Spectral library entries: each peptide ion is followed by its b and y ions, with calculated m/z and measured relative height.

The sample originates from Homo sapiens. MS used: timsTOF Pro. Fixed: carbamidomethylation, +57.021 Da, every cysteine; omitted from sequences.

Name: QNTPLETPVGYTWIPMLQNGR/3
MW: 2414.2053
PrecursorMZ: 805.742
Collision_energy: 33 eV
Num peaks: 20
243.109 26 b2
344.156 7 b3
408.213 38 y7 2+
474.242 33 y4
554.293 23 b5
587.326 18 y5
608.319 30 y10 2+
683.336 19 b6
718.361 21 y12 2+
718.366 14 y6
784.384 27 b7
815.419 100 y7
816.422 26 y14 2+
866.946 20 y15 2+
928.503 22 y8
980.505 20 b9
1037.526 10 b10
1114.583 3 y9
1200.589 7 b11
1215.630 26 y10

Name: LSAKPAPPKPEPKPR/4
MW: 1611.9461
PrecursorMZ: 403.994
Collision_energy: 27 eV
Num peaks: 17
272.160 32 b3
400.255 40 b4
400.267 30 y3
474.785 27 y8 2+
497.308 49 b5
497.319 50 y4
523.311 30 y9 2+
558.824 20 b11 2+
558.830 54 y10 2+
568.345 33 b6
607.351 38 b12 2+
607.356 26 y11 2+
626.362 38 y5
671.398 16 b13 2+
723.415 100 y6
851.510 25 y7
948.562 10 y8

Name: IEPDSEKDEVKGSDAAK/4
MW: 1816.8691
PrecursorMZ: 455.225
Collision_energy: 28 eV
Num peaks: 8
289.187 54 y3
338.685 100 y7 2+
510.254 69 y10 2+
548.267 84 y6
676.362 80 y7
739.852 69 y14 2+
775.431 44 y8
1019.500 35 y10

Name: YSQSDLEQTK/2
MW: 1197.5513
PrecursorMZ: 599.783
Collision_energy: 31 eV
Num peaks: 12
248.160 85 y2
251.103 66 b2
376.219 85 y3
379.161 100 b3
505.262 96 y4
581.220 54 b5
618.346 71 y5
733.373 77 y6
820.405 87 y7
823.347 64 b7
948.463 46 y8
1035.495 57 y9